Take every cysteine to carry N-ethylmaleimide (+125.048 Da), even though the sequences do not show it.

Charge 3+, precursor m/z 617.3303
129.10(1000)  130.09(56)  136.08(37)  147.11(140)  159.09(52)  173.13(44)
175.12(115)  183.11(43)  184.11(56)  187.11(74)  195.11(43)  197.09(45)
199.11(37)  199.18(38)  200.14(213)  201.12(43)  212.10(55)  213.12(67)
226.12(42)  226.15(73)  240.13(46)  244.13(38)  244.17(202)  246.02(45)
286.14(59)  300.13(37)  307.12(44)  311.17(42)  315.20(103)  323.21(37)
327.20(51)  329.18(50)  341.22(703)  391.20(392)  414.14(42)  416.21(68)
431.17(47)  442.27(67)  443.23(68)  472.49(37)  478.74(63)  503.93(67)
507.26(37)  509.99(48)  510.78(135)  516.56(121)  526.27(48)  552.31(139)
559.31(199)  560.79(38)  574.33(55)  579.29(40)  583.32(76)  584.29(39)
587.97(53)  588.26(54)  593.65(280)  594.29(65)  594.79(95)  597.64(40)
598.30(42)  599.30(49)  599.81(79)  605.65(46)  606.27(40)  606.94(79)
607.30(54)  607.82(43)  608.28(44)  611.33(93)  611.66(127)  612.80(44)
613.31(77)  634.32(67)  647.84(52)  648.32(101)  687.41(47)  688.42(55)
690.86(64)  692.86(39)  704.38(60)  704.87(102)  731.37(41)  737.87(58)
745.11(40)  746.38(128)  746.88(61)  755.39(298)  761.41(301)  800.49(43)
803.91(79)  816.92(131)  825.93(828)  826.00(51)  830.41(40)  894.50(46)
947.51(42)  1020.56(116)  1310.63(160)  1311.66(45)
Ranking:
1. AKENLERDGPNALTPPK - 99%
Modifications: none; Molecular formula: C79H132N24O27; Calculated monoisotopic mass: 1848.9694 Da; Precursor error: -0.2 ppm; Matched intensity: 57%; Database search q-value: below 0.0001; Residues whose order the peaks leave open: R7-D8, P10-N11
What each peak is:
y1-18 129.10
y15(2+) 825.93
y3 341.22
y14(2+) 761.41
b14(2+) 755.39
y16(3+) 593.65
b2 200.14
y2 244.17
y1 147.11
y15-18(2+) 816.92
b14-18(2+) 746.38
parent-17(3+) 611.66
b12(2+) 648.32
parent-18(3+) 611.33
b15(2+) 803.91
y11(2+) 583.32
y2-18 226.15
b4 443.23
y4-17(2+) 213.12
y4 442.27
b8(2+) 478.74
b14-17(2+) 746.88
y13(2+) 704.38
y1-17 130.09
internal PN-28 184.11
internal PN 212.10
y12(2+) 647.84
b3 329.18
y9 894.50
b11(2+) 612.80
internal PP 195.11
b2-17 183.11
b3-18 311.17
internal TP 199.11
y3-18 323.21
b9(2+) 507.26

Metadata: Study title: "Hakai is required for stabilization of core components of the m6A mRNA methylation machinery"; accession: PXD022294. Species: Drosophila melanogaster. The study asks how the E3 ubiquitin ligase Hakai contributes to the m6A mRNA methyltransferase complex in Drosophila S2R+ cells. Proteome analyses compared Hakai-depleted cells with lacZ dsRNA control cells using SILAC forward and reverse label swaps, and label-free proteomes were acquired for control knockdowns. Conditions of this sample: strain: S2R+; material: cells; genotype: control knockdown (lacZ dsRNA). Peptides were generated by digestion with trypsin. MS2 spectra: HCD, acquired on Q Exactive Plus.